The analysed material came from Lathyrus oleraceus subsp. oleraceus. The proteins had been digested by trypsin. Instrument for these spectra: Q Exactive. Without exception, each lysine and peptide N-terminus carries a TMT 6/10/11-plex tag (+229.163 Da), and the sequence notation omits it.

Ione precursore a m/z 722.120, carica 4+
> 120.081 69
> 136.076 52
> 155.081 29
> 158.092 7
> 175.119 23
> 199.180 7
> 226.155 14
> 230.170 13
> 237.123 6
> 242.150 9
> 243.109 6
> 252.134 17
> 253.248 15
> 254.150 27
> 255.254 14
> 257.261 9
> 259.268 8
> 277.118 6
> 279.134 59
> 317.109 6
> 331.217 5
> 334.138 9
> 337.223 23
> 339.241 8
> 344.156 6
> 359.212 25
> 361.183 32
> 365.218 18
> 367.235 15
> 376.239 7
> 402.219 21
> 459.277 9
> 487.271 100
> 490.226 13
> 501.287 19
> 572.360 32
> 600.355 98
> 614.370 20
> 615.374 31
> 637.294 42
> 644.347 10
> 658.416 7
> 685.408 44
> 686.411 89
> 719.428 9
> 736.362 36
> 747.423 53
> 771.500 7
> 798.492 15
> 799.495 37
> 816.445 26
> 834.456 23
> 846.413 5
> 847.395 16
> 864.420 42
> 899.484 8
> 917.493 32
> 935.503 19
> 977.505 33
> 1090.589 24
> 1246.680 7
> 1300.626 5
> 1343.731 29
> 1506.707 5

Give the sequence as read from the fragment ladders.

In neutral form, the 4+ precursor at m/z 722.120 has a mass of 2884.451 Da.

Beginning at water plus a proton (19.018), read the y ions from the C-terminus:
y1 175.119: +156.101 = R
y ion 361.183: +186.064 = possibly W, or A + D, or E + G
y ion 490.226: +129.043 = E
y ion 637.294: +147.068 = F
y ion 736.362: +99.068 = V
y ion 864.420: +128.058 = Q
y ion 977.505: +113.085 = L/I
y ion 1090.589: +113.084 = L/I
y ion 1246.680: +156.091 = possibly R, or G + V
y ion 1343.731: +97.051 = P
From the final y ion to the whole peptide (MH+): 1541.73 = a gap that this step does not resolve

b ions, from the N-terminus, starting at a proton (1.007):
b1 359.212: +358.205 = E with the terminal +229.16
b2 487.271: +128.059 = Q
b3 600.355: +113.084 = L/I
b4 747.423: +147.068 = F
b5 834.456: +87.033 = S
b6 935.503: +101.047 = T
b ion 1300.626: +365.123 = a gap that this step does not resolve

Joining the ladders at b 1300.626 and y 1343.731: 242.11 = possibly E + L/I, or N + Q

So far the sequence reads EQLFST<365.123><242.11>P<156.091>LLQVFE<186.064>R, with masses in place of the unread parts. Each L may be isoleucine.

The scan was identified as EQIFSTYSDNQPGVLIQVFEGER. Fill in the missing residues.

- YSD: calculated 365.122, observed 365.123
- NQ: calculated 242.102, observed 242.11
- GV: calculated 156.090, observed 156.091
- GE: calculated 186.064, observed 186.064
Peptide mass: 2884.445 Da (calculated).

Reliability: high
Explained peaks: 120.081 = immonium F | 136.076 = immonium Y | 155.081 = int(PG) | 158.092 = y1-NH3 | 175.119 = y1 | 230.170 = whole tag | 242.150 = int(QI) | 243.109 = int(NQ) | 254.150 = int(PGV) | 277.118 = int(FE) | 317.109 = int(SDN) | 331.217 = a1 | 334.138 = int(FEG) | 344.156 = y3-NH3 | 359.212 = b1 | 361.183 = y3 | 367.235 = int(PGVL) | 459.277 = a2 | 487.271 = b2 | 490.226 = y4 | 572.360 = a3 | 600.355 = b3 | 637.294 = y5 | 719.428 = a4 | 736.362 = y6 | 747.423 = b4 | 816.445 = b5-H2O | 834.456 = b5 | 846.413 = y7-H2O | 847.395 = y7-NH3 | 864.420 = y7 | 917.493 = b6-H2O | 935.503 = b6 | 977.505 = y8 | 1090.589 = y9 | 1246.680 = y11 | 1300.626 = b9 | 1343.731 = y12